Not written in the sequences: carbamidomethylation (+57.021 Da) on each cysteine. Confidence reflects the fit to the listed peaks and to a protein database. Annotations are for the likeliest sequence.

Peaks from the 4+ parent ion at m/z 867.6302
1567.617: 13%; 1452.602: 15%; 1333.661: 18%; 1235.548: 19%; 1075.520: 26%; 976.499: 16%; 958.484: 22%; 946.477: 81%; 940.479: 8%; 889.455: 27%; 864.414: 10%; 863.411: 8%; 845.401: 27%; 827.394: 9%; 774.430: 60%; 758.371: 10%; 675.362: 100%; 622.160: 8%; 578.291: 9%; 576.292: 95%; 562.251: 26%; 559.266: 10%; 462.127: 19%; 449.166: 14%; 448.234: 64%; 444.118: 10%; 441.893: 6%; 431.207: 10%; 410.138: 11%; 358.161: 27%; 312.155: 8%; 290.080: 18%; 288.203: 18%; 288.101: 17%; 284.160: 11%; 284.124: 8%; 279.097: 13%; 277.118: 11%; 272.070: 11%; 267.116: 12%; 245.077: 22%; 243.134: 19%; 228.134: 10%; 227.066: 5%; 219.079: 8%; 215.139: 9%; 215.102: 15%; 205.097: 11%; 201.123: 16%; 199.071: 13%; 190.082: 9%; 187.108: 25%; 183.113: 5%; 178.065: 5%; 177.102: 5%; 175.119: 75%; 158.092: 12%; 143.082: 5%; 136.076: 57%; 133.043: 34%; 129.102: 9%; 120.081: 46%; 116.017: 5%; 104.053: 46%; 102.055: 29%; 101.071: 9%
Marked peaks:
m/z 175.12: y1
m/z 288.20: y2
m/z 448.23: y3
m/z 576.29: y4
m/z 675.36: y5
m/z 774.43: y6
m/z 889.46: y7
m/z 946.48: y8
m/z 1075.52: y9
m/z 1235.55: y10
m/z 1452.60: y12
m/z 1567.62: y13
m/z 562.25: b5
m/z 863.41: b8
m/z 976.50: b9
m/z 1333.66: b12
m/z 158.09: y1-NH3
m/z 431.21: y3-NH3
m/z 559.27: y4-NH3
m/z 758.37: b7-H2O
m/z 845.40: b8-H2O
m/z 958.48: b9-H2O
m/z 177.10: int(GF-CO)
m/z 183.11: int(SL-H2O)
m/z 187.11: int(VS)
m/z 201.12: int(SL)
m/z 205.10: int(GF)
m/z 215.10: int(DV)
m/z 215.14: int(LT)
m/z 219.08: int(SM)
m/z 227.07: int(ED-H2O)
m/z 228.13: int(VQ)
m/z 243.13: int(LE)
m/z 245.08: int(ED)
m/z 272.07: int(CE-H2O)
m/z 277.12: int(FE)
m/z 279.10: int(YD)
m/z 290.08: int(CE)
m/z 358.16: int(EDL)
m/z 410.14: int(MYD)
m/z 449.17: int(GFED)
m/z 462.13: int(CEGD)
m/z 101.07: immonium Q
m/z 102.06: immonium E
m/z 104.05: immonium M
m/z 120.08: immonium F
m/z 133.04: immonium C(cam)
m/z 136.08: immonium Y
Assignment: IGFEDLTSLLEDVSSMYDGCCEGDVVQCIR
Certainty: secure, 99%
Modified residues: only the fixed ones; Chemical formula: C144H227N37O54S4; Theoretical neutral mass: 3466.5037 Da; Error: -3.5 ppm; Share of listed intensity explained: 88%; Cleavages seen: 16 of 29; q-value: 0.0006; Protein: Afamin (Afm, P36953); Protein's organism: Rattus norvegicus

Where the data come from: Sample source (organism): Rattus norvegicus. Recorded for this sample: method: nanoLC-MS/MS, data-dependent acquisition, label-free. Proteins were proteolysed with trypsin.